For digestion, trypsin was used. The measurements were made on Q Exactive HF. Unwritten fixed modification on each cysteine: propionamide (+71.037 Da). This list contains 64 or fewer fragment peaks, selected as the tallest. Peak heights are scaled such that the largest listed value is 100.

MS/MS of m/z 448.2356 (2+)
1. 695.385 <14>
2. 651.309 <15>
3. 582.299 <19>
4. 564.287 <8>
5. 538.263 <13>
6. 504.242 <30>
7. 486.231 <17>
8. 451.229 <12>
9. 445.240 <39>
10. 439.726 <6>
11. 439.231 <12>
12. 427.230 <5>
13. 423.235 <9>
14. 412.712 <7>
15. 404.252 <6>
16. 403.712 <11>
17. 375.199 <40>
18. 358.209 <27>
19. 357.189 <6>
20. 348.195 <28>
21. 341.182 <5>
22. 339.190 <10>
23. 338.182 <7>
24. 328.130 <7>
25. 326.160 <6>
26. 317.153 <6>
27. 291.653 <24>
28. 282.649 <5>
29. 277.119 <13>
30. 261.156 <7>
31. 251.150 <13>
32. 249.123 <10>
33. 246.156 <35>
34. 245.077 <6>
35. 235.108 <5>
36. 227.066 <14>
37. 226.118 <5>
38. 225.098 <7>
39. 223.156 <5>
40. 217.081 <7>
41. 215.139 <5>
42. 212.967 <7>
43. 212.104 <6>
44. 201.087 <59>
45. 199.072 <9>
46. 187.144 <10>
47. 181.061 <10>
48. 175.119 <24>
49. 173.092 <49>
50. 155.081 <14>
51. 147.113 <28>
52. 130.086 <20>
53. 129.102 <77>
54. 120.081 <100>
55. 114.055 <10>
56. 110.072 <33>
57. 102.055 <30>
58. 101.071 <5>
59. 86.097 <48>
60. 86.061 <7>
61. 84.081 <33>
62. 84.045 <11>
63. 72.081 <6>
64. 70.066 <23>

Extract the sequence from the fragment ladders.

Since the precursor at m/z 448.2356 has charge 2+, its neutral mass is 894.457 Da.

y ladder, starting at 19.018 for water plus a proton, read from the C-terminus:
y1 147.113: +128.095 = K
y2 261.156: +114.043 = N
y3 358.209: +97.053 = P
y4 445.240: +87.031 = S
y5 582.299: +137.059 = H
y6 695.385: +113.086 = L/I
MH+ exceeds the last y ion by 200.08, corresponding to a gap that fits A + E (order open)

b series, reading in from the N-terminus, initial value a proton (1.007):
b2 201.087: +200.080 = a gap that fits A + E (order open)
b4 451.229: +250.142 = a gap that fits H + L/I (order open)
b5 538.263: +87.034 = S
Mass difference, last b ion to MH+ minus H2O: 339.19 = a gap, not read here

Combined: <gap 200.080>LHSPNK. These steps give only the mass of each gap. Leu and Ile weigh the same, so both are written L.

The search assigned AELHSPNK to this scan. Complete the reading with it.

200.080: AE, 200.080 by calculation
The peptide's calculated mass is 894.456 Da.

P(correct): 99%
Identified fragments: y1-H2O at 129.102; b2 at 201.087; a2 at 173.092; immonium L/I at 86.097; y4 at 445.240; immonium H at 110.072; immonium K-NH3 at 84.081; immonium E at 102.055; y1 at 147.113; y6²⁺ at 348.195; y3 at 358.209; y5²⁺ at 291.653; immonium P at 70.066; y1-NH3 at 130.086; y5 at 582.299; y6 at 695.385; b5 at 538.263; internal-LH at 251.150; parent-H2O²⁺ at 439.231; b4 at 451.229; y7-H2O²⁺ at 403.712; immonium E-H2O at 84.045; y6-H2O²⁺ at 339.190; a4 at 423.235; y5-H2O at 564.287; internal-LHS at 338.182; y2 at 261.156; y7²⁺ at 412.712; internal-HS at 225.098; parent-NH3²⁺ at 439.726; internal-PN at 212.104; y3-NH3 at 341.182; internal-LH-CO at 223.156; y4-H2O at 427.230; b4²⁺ at 226.118; y5-H2O²⁺ at 282.649